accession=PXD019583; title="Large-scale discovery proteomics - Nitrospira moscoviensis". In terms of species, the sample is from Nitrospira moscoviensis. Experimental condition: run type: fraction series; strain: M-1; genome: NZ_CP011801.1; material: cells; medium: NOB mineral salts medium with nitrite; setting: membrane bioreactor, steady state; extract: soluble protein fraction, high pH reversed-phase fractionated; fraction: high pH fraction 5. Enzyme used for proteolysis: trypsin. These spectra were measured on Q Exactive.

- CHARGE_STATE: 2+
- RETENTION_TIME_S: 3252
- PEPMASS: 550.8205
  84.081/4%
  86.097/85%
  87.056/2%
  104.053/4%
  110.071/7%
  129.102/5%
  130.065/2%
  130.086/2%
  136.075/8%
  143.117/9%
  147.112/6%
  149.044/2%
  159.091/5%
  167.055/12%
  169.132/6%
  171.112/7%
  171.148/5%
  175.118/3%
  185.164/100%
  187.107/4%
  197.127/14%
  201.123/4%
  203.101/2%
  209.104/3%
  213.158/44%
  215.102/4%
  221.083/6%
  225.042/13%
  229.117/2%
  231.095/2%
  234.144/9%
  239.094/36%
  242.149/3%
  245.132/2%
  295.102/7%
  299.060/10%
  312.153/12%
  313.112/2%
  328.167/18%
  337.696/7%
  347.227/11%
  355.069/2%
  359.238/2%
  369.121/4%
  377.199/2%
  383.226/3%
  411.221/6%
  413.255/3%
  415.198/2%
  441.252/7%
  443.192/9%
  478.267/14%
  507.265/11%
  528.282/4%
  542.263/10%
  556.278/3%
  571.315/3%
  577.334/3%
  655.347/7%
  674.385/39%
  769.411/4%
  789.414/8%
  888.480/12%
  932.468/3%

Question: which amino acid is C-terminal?
It is lysine (K).

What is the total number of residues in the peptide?
The peptide is 10 residues long.

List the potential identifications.
LVVDPVMISK
Estimated probability: 99%
Runners-up: n/a

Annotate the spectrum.
84.081,imm. K-NH3
86.097,imm. L/I
104.053,imm. M
129.102,y1-H2O
130.086,y1-NH3
147.112,y1
169.132,internal PV-CO
185.164,a2
187.107,internal VD-CO
197.127,internal PV
201.123,internal IS
213.158,b2
215.102,internal VD
234.144,y2
245.132,internal MI
312.153,internal VDP
328.167,internal PVM
337.696,y6++
347.227,y3
411.221,internal VVDP
441.252,internal PVMI
443.192,internal DPVM
478.267,y4
528.282,internal PVMIS
577.334,y5
674.385,y6
789.414,y7
888.480,y8
Probably co-isolated: HALANPLYPTPDLAR (3+, m/z 550.30): y1 175.118, b2 209.104, y3 359.238, b5 507.265, y5 571.315, y7 769.411